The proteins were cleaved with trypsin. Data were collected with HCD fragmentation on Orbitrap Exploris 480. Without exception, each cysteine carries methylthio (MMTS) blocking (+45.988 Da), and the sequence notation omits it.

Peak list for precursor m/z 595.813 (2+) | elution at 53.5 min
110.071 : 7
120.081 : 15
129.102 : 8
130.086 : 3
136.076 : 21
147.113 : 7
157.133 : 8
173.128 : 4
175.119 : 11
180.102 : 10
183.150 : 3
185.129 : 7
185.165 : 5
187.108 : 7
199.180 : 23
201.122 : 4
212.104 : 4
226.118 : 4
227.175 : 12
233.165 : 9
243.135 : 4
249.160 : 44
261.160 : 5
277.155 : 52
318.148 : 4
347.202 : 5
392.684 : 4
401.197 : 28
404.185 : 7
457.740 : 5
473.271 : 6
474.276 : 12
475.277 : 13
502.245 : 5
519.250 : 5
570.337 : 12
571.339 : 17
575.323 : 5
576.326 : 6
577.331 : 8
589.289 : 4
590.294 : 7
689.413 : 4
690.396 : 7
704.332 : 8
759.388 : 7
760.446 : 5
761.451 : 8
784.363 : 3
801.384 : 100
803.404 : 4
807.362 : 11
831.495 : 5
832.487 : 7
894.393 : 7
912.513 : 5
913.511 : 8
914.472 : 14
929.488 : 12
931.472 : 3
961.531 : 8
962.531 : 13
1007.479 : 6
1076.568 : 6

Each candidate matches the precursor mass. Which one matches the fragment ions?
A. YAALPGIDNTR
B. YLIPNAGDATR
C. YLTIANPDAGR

B - YLIPNAGDATR. Matched b and y ions: 1 for A, 10 for B and 4 for C.

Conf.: 99%
Assignments:
y1 +R	175.119
y3 +AT	347.202
y5 +GD	519.250
y6 +A	590.294
y7 +N	704.332
y8 +P	801.384
y8(2+)	401.197
y9 +I	914.472
y9(2+)	457.740
b2 +YL	277.155
y8-17	784.363
y8-17(2+)	392.684
a2	249.160
int LI-28	199.180
int PN	212.104
int LI	227.175
Imm-Y	136.076